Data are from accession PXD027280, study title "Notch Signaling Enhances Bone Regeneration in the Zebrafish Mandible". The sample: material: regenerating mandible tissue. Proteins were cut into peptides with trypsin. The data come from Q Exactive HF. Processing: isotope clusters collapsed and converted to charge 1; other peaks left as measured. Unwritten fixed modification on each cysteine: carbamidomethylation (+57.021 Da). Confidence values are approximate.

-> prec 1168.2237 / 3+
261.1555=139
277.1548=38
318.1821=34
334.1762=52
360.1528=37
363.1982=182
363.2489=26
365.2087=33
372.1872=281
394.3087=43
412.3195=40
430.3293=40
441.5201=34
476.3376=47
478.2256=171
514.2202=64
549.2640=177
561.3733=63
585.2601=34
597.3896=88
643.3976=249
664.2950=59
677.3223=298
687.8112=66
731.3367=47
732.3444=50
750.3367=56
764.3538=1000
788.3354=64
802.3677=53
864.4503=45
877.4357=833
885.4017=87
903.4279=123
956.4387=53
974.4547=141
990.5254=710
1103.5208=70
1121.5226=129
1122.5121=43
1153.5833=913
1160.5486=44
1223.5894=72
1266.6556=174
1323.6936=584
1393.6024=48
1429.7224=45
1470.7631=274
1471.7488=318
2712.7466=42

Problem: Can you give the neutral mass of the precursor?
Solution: The calculation (m/z − 1.00728) × 3 returns 3501.649 Da.

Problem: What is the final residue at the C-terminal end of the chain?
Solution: Arginine [R].

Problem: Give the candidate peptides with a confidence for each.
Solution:
- ATAQPFDATAFSTTYSDSGLFGLYIISQADSTR (confident)

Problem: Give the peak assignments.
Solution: 764.3538: y7; 1153.5833: y10; 877.4357: y8; 990.5254: y9; 1323.6936: y12; 677.3223: y6; 372.1872: b4; 1470.7631: y13; 363.1982: y3; 549.2640: y5; 1266.6556: y11; 478.2256: y4; 974.4547: b10; 1121.5226: b11; 903.4279: b9; 885.4017: b9-H2O; 1103.5208: b11-H2O; 956.4387: b10-H2O; 802.3677: b8; 334.1762: GLY internal; 731.3367: b7; 864.4503: y16(2+); 277.1548: LY internal; 360.1528: PFD internal; 318.1821: GLF internal

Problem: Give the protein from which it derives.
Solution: Ubiquinol-cytochrome c reductase core protein 2a (uqcrc2a, F1QJE0), residues 323 to 355.

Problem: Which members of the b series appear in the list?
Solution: b4, b7, b8, b9, b10 and b11.

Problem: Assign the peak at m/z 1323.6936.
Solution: The peak at m/z 1323.6936 is assigned to y12, which represents the last 12 residues (GLYIISQADSTR), charge 1+.